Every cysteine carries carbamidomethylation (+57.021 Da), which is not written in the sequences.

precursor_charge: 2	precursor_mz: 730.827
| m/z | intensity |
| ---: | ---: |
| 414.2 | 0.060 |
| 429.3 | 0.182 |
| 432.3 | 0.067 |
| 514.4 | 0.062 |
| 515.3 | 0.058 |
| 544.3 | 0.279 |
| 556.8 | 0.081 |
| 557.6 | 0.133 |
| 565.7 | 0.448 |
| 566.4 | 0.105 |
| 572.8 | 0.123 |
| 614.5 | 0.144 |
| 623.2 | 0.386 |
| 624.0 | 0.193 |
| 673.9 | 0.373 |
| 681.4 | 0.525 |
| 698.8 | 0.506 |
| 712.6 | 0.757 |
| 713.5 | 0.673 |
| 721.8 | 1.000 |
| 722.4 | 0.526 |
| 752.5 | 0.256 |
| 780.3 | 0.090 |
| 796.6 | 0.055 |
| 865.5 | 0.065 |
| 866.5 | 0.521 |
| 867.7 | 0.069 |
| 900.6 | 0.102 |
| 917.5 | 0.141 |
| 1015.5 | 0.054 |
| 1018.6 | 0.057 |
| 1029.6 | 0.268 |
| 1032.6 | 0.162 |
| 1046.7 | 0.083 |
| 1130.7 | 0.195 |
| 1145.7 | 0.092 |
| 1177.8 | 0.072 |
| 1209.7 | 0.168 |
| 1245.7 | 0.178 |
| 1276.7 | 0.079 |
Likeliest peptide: NTDTYNAHDIMR[Label:13C(6)15N(4)] (99%)
Mods: a heavy SILAC label on R12
Formula: C53[13C]6H91N15[15N]4O22S
Calculated mass: 1459.6389 Da
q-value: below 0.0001
Order not fixed by the main ion series: I10-M11
What each peak is: b(4)-H2O = 414.2 | y(3) = 429.3 | b(4) = 432.3 | y(4) = 544.3 | y(9)++ = 565.7 | y(10)-H2O++ = 614.5 | y(10)++ = 623.2 | y(11)++ = 673.9 | y(5) = 681.4 | prec-H2O++ = 721.8 | y(6) = 752.5 | b(7) = 780.3 | y(7) = 866.5 | y(7) 13C = 867.7 | b(8) = 917.5 | b(9)-NH3 = 1015.5 | y(8) = 1029.6 | b(9) = 1032.6 | y(9) = 1130.7 | y(10) = 1245.7 | b(11) = 1276.7

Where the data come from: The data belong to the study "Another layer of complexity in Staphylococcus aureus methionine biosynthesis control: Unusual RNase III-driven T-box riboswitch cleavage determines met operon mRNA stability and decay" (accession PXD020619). Taxonomy: Staphylococcus aureus subsp. aureus str. Newman. The sample: strain: Newman; material: cells; medium: chemically defined medium without methionine; treatment: methionine addition after methionine deprivation; dose: 10 mM methionine. enzyme=trypsin. The fragment scans are low resolution (about ±0.5 m/z).